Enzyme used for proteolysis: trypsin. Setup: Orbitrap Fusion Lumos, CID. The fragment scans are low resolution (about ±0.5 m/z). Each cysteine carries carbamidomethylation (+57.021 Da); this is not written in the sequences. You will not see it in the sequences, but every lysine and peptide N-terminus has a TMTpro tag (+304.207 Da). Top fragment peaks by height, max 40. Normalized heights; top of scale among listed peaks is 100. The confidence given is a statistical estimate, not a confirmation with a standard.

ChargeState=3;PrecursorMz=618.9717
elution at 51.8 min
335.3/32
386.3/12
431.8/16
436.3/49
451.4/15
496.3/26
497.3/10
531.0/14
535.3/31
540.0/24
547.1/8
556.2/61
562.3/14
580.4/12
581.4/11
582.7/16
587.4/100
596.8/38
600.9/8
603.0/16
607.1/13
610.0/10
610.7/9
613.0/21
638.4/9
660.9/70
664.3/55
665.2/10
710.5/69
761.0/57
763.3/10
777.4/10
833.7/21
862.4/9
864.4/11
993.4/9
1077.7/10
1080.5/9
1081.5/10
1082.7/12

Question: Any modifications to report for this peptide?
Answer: No, nothing to report.

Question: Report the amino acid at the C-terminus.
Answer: R, that is, arginine.

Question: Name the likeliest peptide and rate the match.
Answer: GPSGCVESLEVTCR
Confidence: very high

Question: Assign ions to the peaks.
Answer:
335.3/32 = y2
386.3/12 = unassigned
431.8/16 = unassigned
436.3/49 = y3
451.4/15 = unassigned
496.3/26 = b7^2
497.3/10 = unassigned
531.0/14 = b8-H2O^2
535.3/31 = y4
540.0/24 = b8^2
547.1/8 = y9^2
556.2/61 = unassigned
562.3/14 = unassigned
580.4/12 = unassigned
581.4/11 = unassigned
582.7/16 = unassigned
587.4/100 = b9-H2O^2
596.8/38 = unassigned
600.9/8 = unassigned
603.0/16 = unassigned
607.1/13 = unassigned
610.0/10 = unassigned
610.7/9 = unassigned
613.0/21 = prec-H2O^3
638.4/9 = unassigned
660.9/70 = b10^2
664.3/55 = y5
665.2/10 = y5+i
710.5/69 = b11^2
761.0/57 = b12^2
763.3/10 = b5
777.4/10 = y6
833.7/21 = unassigned
862.4/9 = b6
864.4/11 = y7
993.4/9 = y8
1077.7/10 = unassigned
1080.5/9 = unassigned
1081.5/10 = unassigned
1082.7/12 = unassigned

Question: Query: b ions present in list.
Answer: b5, b6, b7, b8, b10, b11 and b12.

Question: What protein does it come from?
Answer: Glutamine--tRNA ligase (QARS1, P47897), residues 653 to 666.